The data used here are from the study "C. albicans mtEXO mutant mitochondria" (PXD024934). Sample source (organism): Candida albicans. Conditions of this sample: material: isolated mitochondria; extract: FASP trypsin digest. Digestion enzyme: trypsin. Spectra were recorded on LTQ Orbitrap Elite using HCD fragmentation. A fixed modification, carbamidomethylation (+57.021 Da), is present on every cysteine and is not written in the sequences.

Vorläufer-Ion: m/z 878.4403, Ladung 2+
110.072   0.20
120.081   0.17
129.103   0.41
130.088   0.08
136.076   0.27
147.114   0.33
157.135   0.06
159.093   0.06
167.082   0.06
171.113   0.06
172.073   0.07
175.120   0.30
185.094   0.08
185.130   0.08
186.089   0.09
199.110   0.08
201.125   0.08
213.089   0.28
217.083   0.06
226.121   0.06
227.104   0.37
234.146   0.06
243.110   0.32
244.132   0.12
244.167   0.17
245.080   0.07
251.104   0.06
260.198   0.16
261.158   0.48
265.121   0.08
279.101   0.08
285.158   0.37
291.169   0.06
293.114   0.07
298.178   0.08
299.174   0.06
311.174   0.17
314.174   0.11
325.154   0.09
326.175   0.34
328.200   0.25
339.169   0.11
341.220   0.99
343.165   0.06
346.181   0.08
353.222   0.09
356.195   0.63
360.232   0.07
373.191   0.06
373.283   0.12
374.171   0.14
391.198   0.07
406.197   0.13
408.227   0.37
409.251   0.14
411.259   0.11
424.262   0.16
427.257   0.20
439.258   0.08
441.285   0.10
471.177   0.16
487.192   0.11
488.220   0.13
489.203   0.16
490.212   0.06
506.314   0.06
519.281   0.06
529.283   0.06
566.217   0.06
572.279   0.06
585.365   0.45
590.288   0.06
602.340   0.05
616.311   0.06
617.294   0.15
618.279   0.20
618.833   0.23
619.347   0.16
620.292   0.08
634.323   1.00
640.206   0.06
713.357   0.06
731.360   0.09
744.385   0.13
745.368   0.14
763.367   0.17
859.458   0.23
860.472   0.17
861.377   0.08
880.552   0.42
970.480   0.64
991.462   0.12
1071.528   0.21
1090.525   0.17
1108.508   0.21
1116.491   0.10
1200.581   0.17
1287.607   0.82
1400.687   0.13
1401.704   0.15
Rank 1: IGNAISETPEGFEVHR
P(correct): 0.99
Could also be: -
Mods: none
Calculated mass: 1754.8588 Da
Error: +4.1 ppm
Matched intensity: 26%
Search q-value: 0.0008
From protein: 2-oxoglutarate dehydrogenase, mitochondrial (KGD1, A0A1D8PJ26)
Protein positions: 599-614
Species: Candida albicans
Precursor neutral mass: 1754.866 Da
Residues whose order the peaks leave open: I1-G2, P9-E10, G11-H15
Fragment ions: 110.072: imm H, 120.081: imm F, 171.113: b2, 175.120: y1, 243.110: int. GNA, 285.158: b3, 299.174: int. NAI, 328.200: a4, 339.169: b4-NH3, 356.195: b4, 744.385: y6, 970.480: y8, 1071.528: y9, 1200.581: y10, 1287.607: y11, 1400.687: y12